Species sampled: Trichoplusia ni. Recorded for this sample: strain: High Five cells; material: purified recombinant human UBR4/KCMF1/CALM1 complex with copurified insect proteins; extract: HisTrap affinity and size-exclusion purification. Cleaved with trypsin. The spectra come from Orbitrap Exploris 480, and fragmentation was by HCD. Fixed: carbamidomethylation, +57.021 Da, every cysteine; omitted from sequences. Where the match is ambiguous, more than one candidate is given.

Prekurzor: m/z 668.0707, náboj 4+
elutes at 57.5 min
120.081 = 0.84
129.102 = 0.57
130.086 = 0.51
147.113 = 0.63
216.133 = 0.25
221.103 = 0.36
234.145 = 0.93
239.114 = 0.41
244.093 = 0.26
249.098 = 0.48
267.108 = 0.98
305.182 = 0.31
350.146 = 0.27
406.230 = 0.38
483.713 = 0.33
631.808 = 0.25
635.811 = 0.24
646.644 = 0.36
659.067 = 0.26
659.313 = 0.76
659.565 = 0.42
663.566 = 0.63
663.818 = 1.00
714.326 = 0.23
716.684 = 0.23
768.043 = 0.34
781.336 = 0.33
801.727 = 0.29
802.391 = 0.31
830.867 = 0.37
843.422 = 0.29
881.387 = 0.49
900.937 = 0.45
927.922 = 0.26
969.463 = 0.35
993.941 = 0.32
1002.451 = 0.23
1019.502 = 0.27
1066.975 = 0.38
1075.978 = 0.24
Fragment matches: 120.081 is immonium F | 129.102 is y1-18 | 130.086 is y1-17 | 147.113 is y1 | 216.133 is y2-18 | 234.145 is y2 | 239.114 is a2 | 249.098 is b2-18 | 267.108 is b2 | 305.182 is y3 | 350.146 is b3-18 | 406.230 is y4 | 483.713 is b8-18(2+) | 635.811 is y22(4+) | 646.644 is y17(3+) | 663.566 is prec-18(4+) | 663.818 is prec-17(4+) | 714.326 is b6-18 | 768.043 is y20(3+) | 801.727 is y21(3+) | 843.422 is y15(2+) | 900.937 is y16(2+) | 927.922 is b16-18(2+) | 969.463 is y17(2+) | 993.941 is b17-17(2+) | 1002.451 is b17(2+) | 1066.975 is b18-18(2+) | 1075.978 is b18(2+)
Match: EHTHQVHDMQLSRDGTMFITASK, probability 99%
PTMs: none
Theoretical neutral mass: 2668.2486 Da
Bonds covered: 12 of 22
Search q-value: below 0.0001
Protein match: Eukaryotic translation initiation factor 3 subunit I (LOC113494477, A0A7E5VK21)
Species: Trichoplusia ni
Neutral mass: 2668.254 Da